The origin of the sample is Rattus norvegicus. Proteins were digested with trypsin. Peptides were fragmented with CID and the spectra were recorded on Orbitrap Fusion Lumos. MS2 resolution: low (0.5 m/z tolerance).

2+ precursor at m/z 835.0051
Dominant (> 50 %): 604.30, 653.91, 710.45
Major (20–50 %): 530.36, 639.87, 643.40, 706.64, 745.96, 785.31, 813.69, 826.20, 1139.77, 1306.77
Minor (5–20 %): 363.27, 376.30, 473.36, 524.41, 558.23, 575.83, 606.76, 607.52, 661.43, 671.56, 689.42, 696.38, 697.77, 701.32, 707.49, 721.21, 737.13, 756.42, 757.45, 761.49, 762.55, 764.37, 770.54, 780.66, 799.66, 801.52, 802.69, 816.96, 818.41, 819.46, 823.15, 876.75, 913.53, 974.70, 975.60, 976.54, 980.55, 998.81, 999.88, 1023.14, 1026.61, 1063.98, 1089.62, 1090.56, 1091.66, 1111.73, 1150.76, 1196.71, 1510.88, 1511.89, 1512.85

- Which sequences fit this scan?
  [TMT6plex]-AQELNQLLGPK[TMT6plex]
Confidence in the match: 99%

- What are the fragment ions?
  376.30 -> y1 | 473.36 -> y2 | 530.36 -> y3 or a3 | 558.23 -> b3 | 643.40 -> y4 or a4 | 671.56 -> b4 | 756.42 -> y5 | 826.20 -> precursor-18^2+ | 913.53 -> b6 | 1026.61 -> b7 | 1111.73 -> y8 | 1139.77 -> b8 | 1196.71 -> b9

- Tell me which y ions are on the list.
  y1, y2, y5 and y8.

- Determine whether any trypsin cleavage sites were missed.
  No missed sites.